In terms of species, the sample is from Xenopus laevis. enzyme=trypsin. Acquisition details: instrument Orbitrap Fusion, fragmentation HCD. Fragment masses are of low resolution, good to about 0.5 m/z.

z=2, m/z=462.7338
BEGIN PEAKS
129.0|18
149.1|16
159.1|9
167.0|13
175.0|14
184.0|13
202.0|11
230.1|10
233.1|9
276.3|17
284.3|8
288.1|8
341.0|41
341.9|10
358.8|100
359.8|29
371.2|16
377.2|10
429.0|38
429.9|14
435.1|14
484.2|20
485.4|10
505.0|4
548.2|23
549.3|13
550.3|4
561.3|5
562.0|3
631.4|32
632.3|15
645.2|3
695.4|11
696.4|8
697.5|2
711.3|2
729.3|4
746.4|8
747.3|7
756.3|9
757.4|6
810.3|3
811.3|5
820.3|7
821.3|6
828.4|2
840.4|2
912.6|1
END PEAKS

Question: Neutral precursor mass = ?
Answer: It comes to 923.453 Da, via (m/z − 1.00728) × 2.

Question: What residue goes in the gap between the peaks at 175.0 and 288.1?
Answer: The spacing of 113.1 matches leucine or isoleucine (L/I), whose residue mass is 113.1.

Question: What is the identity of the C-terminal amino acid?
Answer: Arginine (R).

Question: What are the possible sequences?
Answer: NDFLM(ox)LR - 99%

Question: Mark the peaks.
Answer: y1 (175.0), a2 (202.0), b2 (230.1), y2 (288.1), b3 (377.2), y3 (435.1), y4 (548.2), y5 (695.4), y6 (810.3)

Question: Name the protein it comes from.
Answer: Large ribosomal subunit protein uL3 (rpl3.S, A0A974D150), residues 328 to 334.

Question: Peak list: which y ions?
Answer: y1, y2, y3, y4, y5 and y6.

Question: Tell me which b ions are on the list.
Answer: b2 and b3.